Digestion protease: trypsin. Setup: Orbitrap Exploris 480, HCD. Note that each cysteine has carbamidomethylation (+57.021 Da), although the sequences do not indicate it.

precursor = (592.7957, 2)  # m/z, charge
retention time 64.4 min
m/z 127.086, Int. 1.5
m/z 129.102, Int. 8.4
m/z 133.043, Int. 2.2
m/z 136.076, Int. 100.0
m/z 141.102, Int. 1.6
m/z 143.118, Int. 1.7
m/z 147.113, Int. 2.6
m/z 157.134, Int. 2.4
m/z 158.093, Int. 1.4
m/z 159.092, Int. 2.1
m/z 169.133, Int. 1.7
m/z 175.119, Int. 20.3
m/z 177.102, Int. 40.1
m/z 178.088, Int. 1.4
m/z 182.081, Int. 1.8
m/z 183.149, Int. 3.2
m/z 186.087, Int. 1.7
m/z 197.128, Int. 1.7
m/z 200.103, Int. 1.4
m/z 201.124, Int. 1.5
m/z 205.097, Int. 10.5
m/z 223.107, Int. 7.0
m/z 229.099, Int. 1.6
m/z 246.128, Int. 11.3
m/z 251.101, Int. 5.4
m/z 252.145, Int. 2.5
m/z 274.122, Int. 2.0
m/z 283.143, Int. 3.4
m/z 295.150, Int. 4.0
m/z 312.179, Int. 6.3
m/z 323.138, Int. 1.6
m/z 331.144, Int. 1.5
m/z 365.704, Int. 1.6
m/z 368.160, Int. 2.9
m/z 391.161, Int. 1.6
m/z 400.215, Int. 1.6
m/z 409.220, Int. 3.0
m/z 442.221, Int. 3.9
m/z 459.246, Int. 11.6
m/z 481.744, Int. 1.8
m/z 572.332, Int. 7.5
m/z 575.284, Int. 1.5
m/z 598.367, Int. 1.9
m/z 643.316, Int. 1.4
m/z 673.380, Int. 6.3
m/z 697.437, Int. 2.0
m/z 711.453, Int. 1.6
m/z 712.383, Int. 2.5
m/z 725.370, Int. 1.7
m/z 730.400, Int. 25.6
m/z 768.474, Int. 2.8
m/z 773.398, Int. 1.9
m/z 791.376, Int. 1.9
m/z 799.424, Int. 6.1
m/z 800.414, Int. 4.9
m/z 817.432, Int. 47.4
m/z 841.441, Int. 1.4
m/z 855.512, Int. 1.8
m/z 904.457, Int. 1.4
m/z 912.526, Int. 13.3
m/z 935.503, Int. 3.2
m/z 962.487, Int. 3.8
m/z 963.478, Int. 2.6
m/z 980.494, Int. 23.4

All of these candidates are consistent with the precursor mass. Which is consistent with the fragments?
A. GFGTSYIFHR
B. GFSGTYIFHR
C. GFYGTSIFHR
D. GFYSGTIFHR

Answer D: GFYSGTIFHR.

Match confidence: confident
Fragment ions: 136.076 is immonium Y | 158.093 is y_1-17 | 175.119 is y_1 | 177.102 is a_2 | 205.097 is b_2 | 223.107 is int. YS-28 | 251.101 is int. YS | 295.150 is y_2-17 | 312.179 is y_2 | 365.704 is y_6^2+ | 368.160 is b_3 | 400.215 is y_7-18^2+ | 409.220 is y_7^2+ | 442.221 is y_3-17 | 459.246 is y_3 | 481.744 is y_8-18^2+ | 572.332 is y_4 | 673.380 is y_5 | 712.383 is y_6-18 | 730.400 is y_6 | 799.424 is y_7-18 | 817.432 is y_7 | 962.487 is y_8-18 | 980.494 is y_8